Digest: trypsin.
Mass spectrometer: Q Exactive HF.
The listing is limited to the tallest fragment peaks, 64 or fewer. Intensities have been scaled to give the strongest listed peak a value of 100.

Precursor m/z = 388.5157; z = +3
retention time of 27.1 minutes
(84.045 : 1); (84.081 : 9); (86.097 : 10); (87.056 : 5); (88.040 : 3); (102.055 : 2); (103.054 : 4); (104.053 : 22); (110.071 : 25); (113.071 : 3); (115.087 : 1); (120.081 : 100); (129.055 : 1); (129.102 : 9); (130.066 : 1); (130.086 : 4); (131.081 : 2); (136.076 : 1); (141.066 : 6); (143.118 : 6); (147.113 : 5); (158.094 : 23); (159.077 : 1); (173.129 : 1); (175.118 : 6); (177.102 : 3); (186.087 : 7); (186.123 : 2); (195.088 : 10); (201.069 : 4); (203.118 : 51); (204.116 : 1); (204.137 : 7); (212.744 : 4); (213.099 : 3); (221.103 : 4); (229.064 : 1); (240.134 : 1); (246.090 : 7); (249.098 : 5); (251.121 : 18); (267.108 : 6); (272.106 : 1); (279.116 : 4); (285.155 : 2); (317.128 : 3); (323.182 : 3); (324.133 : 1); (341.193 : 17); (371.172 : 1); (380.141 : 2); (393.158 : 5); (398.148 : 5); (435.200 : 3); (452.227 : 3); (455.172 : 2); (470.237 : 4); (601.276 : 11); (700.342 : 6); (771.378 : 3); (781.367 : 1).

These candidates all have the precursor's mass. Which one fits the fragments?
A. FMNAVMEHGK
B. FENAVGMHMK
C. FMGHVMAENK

Answer: A
b and y ions that find a matching peak: 9 for A, 1 for B and 3 for C.

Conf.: almost certain
Fragment ions: y1 +K at 147.11, y2 +G at 204.14, y3 +H at 341.19, y4 +E at 470.24, y5 +M at 601.28, y6 +V at 700.34, y7 +A at 771.38, b2 +FM at 279.12, b3 +N at 393.16, y1-H2O at 129.10, y1-NH3 at 130.09, y2-H2O at 186.12, y3-H2O at 323.18, y4-H2O at 452.23, a2 at 251.12, NA-CO internal at 158.09, NA internal at 186.09, HG internal at 195.09, MN internal at 246.09, EH-H2O internal at 249.10, EH internal at 267.11, NAV internal at 285.16, MNA internal at 317.13, MEH-H2O internal at 380.14, MEH internal at 398.15, MEHG internal at 455.17, imm. E-H2O at 84.05, imm. K-NH3 at 84.08, imm. N at 87.06, imm. E at 102.06, imm. M at 104.05, imm. H at 110.07, imm. F at 120.08